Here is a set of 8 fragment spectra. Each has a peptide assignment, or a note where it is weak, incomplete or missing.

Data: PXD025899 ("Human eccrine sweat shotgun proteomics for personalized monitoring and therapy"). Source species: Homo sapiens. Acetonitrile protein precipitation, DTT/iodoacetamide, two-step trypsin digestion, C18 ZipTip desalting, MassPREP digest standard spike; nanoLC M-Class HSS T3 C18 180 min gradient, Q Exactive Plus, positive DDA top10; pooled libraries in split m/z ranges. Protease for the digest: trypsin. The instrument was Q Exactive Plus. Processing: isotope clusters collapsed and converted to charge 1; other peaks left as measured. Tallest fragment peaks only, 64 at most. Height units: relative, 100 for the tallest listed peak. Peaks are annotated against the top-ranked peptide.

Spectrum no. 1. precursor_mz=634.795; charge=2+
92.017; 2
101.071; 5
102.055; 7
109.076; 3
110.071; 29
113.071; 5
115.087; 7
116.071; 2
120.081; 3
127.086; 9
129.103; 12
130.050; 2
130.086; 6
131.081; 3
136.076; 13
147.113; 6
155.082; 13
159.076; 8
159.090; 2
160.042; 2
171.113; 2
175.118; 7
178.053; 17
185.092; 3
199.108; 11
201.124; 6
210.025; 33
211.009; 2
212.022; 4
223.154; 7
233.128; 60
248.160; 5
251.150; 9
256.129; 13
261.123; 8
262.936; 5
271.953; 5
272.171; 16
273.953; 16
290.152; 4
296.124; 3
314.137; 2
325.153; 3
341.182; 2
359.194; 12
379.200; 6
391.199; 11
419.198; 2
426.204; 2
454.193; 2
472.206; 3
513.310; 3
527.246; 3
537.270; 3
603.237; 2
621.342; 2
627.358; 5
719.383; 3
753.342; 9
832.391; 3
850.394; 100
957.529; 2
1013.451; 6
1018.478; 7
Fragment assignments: {"102.055": "Imm-E", "129.103": "y1-H2O", "130.086": "y1-NH3", "131.081": "a2", "136.076": "Imm-Y", "147.113": "y1", "159.076": "b2", "248.160": "y2", "256.129": "b3", "379.200": "y3", "391.199": "a4", "419.198": "b4", "472.206": "int(PSESA)", "537.270": "y5", "753.342": "y7", "832.391": "y8-H2O", "850.394": "y8", "1013.451": "y9"}
Best hit: TGPYPSESAMTK
Probability: 99%
Runners-up: nothing close

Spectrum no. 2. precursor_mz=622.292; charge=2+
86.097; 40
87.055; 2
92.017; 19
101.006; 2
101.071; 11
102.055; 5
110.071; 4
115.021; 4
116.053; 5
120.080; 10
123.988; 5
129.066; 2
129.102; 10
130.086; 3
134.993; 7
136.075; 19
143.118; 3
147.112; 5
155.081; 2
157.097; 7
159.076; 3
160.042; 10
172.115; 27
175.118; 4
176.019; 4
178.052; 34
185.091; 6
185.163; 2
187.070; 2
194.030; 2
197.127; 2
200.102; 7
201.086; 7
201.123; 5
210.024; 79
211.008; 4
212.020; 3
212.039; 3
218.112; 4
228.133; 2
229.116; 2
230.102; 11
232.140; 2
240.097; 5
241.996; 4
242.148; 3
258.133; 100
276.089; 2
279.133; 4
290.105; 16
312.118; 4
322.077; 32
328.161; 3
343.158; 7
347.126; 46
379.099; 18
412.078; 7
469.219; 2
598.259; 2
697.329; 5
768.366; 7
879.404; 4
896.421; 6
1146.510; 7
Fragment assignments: {"101.071": "Imm-Q", "102.055": "Imm-E", "136.075": "Imm-Y", "157.097": "a2", "175.118": "y1", "185.091": "b2", "469.219": "y3", "598.259": "y4", "697.329": "y5", "768.366": "y6", "879.404": "y7-NH3", "896.421": "y7", "1146.510": "y9"}
Best hit: PSYQAVEYMR
Probability: 90%
Runners-up: nothing close

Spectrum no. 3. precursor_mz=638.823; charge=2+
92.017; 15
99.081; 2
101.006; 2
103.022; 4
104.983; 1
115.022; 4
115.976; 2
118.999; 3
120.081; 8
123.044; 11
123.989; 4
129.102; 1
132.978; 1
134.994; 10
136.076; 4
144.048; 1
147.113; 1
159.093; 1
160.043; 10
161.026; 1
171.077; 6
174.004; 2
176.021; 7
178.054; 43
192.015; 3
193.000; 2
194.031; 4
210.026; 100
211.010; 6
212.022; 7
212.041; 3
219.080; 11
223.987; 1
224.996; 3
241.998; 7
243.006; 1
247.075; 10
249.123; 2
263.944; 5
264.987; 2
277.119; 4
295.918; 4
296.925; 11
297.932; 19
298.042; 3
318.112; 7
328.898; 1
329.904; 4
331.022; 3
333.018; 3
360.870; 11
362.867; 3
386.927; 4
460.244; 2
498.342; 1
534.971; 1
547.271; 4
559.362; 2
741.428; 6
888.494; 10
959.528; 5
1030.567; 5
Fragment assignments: {"120.081": "Imm-F", "219.080": "a2", "247.075": "b2", "318.112": "b3", "498.342": "y4", "741.428": "y6", "888.494": "y7", "959.528": "y8", "1030.567": "y9"}
Best hit: DMAAFNERPII
Probability: 65%
Runners-up: nothing close

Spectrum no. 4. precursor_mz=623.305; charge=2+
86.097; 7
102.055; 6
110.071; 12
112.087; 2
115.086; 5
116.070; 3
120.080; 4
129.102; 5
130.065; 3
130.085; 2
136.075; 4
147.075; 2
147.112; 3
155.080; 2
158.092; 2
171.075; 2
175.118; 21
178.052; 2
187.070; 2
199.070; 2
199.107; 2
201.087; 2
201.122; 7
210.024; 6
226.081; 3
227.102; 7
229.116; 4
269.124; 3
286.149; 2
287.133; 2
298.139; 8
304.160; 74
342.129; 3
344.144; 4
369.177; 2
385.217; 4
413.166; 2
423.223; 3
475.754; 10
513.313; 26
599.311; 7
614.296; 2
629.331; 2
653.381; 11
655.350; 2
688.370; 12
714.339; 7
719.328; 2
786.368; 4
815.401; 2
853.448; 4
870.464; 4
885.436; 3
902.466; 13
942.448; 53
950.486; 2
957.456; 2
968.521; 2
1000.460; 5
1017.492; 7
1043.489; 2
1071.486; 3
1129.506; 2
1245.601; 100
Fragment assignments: {"86.097": "Imm-L/I", "102.055": "Imm-E", "112.087": "Imm-R-NH3", "158.092": "y1-NH3", "175.118": "y1", "201.122": "a2", "229.116": "b2", "286.149": "y2-H2O", "287.133": "y2-NH3", "304.160": "y2", "344.144": "b3", "385.217": "int(DRL)", "614.296": "prec-H2O^2", "688.370": "y5", "714.339": "b6", "786.368": "y6-NH3", "885.436": "y7-NH3", "902.466": "y7", "942.448": "b8", "1000.460": "y8-NH3", "1017.492": "y8", "1043.489": "a9", "1071.486": "b9", "1129.506": "y9-NH3", "1245.601": "prec"}
Best hit: VEDVDRLDQ(deam)R
Probability: 99%
Runners-up: nothing close

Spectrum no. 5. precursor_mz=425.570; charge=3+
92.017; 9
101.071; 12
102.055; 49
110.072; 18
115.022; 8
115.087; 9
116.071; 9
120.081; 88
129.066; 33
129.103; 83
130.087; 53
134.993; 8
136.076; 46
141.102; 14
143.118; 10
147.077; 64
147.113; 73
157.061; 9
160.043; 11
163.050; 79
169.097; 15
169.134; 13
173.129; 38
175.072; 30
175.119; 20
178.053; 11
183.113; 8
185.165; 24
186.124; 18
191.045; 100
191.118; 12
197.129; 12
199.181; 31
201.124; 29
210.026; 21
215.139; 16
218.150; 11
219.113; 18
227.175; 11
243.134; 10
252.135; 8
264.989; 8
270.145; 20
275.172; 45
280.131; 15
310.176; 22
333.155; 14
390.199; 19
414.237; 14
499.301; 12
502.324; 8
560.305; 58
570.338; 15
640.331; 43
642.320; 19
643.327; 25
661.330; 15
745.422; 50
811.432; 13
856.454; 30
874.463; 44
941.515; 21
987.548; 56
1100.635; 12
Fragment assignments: {"102.055": "Imm-E", "129.103": "y1-H2O", "130.087": "y1-NH3", "147.077": "a2", "147.113": "y1", "157.061": "b2-H2O", "175.072": "b2", "201.124": "y2-NH3", "218.150": "y2", "270.145": "b3-H2O", "275.172": "y3", "390.199": "y4", "560.305": "y6", "745.422": "y7", "856.454": "y8-H2O", "874.463": "y8", "987.548": "y9", "1100.635": "y10"}
Best hit: SSLLEK(cam)GLDGAK
Probability: 75%
Runners-up: nothing close

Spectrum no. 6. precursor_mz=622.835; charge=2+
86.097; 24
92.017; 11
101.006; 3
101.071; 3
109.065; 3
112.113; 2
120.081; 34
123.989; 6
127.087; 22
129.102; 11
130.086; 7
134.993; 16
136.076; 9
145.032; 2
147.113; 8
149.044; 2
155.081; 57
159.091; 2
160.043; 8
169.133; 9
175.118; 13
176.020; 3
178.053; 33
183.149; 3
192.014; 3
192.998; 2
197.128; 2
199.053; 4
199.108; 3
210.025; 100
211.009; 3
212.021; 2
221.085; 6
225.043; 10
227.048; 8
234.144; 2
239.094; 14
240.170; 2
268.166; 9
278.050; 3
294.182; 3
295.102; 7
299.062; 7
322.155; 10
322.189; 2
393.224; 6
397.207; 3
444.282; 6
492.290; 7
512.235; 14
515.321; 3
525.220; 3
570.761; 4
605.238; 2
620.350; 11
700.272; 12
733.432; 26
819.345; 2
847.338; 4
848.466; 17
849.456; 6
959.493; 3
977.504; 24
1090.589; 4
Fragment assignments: {"86.097": "Imm-L/I", "101.071": "Imm-Q", "120.081": "Imm-F", "127.087": "a2", "155.081": "b2", "175.118": "y1", "240.170": "a3", "268.166": "b3", "322.189": "y2", "393.224": "y3", "397.207": "b4", "492.290": "y4", "512.235": "b5", "620.350": "y5", "733.432": "y6", "848.466": "y7", "959.493": "y8-H2O", "977.504": "y8", "1090.589": "y9"}
Best hit: (+26)-AGLEDLQVAFR
Probability: 90%
Runners-up: nothing close

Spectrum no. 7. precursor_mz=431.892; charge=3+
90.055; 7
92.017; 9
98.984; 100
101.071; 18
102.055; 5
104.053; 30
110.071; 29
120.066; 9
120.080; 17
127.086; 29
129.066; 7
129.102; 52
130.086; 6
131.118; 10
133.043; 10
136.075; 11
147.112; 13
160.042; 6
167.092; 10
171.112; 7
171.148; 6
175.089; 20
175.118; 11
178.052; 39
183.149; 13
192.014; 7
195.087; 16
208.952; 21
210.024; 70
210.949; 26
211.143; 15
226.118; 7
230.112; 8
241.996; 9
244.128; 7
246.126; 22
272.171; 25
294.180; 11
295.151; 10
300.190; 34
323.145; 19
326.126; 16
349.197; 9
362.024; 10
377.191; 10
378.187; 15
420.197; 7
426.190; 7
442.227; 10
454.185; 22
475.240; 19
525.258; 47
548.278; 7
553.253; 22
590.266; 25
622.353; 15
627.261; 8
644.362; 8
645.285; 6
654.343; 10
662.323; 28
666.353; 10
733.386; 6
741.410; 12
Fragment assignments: {"90.055": "y1", "101.071": "a2", "104.053": "Imm-M", "110.071": "Imm-H", "129.066": "b2", "295.151": "a4", "300.190": "y3", "323.145": "b4", "426.190": "a5", "454.185": "b5", "525.258": "a6", "553.253": "b6", "644.362": "y6", "741.410": "y7"}
Best hit: GAGHMVPTDKPLA
Probability: 90%
Runners-up: nothing close

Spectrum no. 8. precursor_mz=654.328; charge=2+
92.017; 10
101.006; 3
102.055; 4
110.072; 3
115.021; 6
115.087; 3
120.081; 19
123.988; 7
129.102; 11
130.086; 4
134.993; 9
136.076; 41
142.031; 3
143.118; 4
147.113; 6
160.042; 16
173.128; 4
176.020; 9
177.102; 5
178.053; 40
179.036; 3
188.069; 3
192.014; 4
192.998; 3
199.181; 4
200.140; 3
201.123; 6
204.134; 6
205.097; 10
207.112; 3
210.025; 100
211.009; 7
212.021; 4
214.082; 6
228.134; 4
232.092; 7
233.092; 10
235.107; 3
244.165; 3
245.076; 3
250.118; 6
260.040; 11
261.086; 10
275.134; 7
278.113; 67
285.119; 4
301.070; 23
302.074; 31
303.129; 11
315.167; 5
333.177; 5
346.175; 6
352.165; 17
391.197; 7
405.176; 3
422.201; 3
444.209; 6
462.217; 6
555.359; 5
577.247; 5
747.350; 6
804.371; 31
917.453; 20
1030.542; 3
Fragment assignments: {"102.055": "Imm-E", "129.102": "y1-H2O", "130.086": "y1-NH3", "136.076": "Imm-Y", "147.113": "y1", "204.134": "y2", "228.134": "int(IGG)", "250.118": "a2", "261.086": "b2-NH3", "278.113": "b2", "315.167": "y3-H2O", "333.177": "y3", "391.197": "b3", "444.209": "y4-H2O", "462.217": "y4", "577.247": "y5", "747.350": "y7", "804.371": "y8", "917.453": "y9", "1030.542": "y10"}
Best hit: YNIIGGLDEEGK
Probability: 99%
Runners-up: nothing close